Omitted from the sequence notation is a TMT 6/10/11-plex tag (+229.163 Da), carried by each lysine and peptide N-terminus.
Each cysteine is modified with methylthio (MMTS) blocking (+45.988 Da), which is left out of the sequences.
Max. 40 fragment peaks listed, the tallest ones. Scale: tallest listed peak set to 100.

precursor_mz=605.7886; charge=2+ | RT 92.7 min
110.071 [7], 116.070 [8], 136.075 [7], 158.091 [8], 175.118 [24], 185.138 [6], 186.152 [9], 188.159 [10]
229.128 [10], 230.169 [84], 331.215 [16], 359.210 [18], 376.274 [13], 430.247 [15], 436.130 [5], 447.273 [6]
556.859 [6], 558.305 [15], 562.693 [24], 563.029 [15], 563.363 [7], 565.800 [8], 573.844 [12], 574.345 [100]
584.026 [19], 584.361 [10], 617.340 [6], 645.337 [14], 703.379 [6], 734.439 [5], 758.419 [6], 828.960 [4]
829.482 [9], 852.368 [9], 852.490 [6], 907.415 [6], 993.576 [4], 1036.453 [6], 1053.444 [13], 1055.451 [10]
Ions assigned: 230.169 = intact tag | 175.118 = y1 | 359.210 = b1 | 331.215 = a1 | 430.247 = b2 | 558.305 = b3 | 645.337 = b4 | 852.368 = y7 | 158.091 = y1-NH3 | 617.340 = a4 | 907.415 = b6 | 1036.453 = b7 | 758.419 = b5 | 436.130 = y3-NH3
Matches:
#1 EAQSICER (near certain)
Mods: only the fixed ones; Elemental formula: C45[13C]4H84N13[15N]O17S2; Precursor mass error: -4.8 ppm; Bond coverage: 7 of 7; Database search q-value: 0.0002; Measured neutral mass: 1209.563 Da; Order not fixed by the main ion series: none

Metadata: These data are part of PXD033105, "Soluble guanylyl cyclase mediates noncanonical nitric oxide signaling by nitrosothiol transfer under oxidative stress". The study covers Mus musculus and Rattus norvegicus. The proteins were cleaved with trypsin. Recorded on Q Exactive HF.